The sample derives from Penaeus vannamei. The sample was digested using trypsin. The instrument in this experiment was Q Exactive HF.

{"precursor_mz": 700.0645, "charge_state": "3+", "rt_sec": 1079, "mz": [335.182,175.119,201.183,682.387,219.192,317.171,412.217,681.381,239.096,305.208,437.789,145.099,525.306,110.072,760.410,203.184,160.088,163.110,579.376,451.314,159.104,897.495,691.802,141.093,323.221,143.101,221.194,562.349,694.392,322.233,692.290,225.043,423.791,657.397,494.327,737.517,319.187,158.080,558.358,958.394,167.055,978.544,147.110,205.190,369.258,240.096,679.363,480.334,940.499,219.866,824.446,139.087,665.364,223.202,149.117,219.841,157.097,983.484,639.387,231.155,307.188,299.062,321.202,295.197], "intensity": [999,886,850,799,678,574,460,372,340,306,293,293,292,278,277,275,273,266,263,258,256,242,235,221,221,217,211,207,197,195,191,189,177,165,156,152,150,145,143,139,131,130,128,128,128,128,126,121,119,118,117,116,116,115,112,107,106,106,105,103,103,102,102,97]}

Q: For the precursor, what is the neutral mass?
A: (m/z − 1.00728) × 3 = 2097.172 Da.

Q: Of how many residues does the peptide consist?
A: 9 residues long.

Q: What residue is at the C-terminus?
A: K, lysine.

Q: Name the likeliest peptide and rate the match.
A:
1. [+304.2054]-K[+304.2054]HLQEC[+57.0215]N[+0.9840]QK[+304.2054] (99%)

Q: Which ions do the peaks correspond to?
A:
mz,ion
110.072,H immonium
369.258,b1(2+)
437.789,b2(2+)
451.314,y1
494.327,b3(2+)
558.358,b4(2+)
562.349,y2-NH3
579.376,y2
694.392,y3
737.517,b1
760.410,b7(2+)
824.446,b8(2+)
983.484,y5

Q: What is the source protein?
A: Myosin heavy chain type 1 (MYH1, K4Q111), residues 996 to 1004.

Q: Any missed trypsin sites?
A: The missed-cleavage count is 1, with no cut after K1.

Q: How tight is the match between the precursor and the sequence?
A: Calculated m/z: 700.0662; error: -2.5 ppm.

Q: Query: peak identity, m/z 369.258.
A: That's b1(2+) at m/z 369.258, in other words the first residue (K), charge 2+.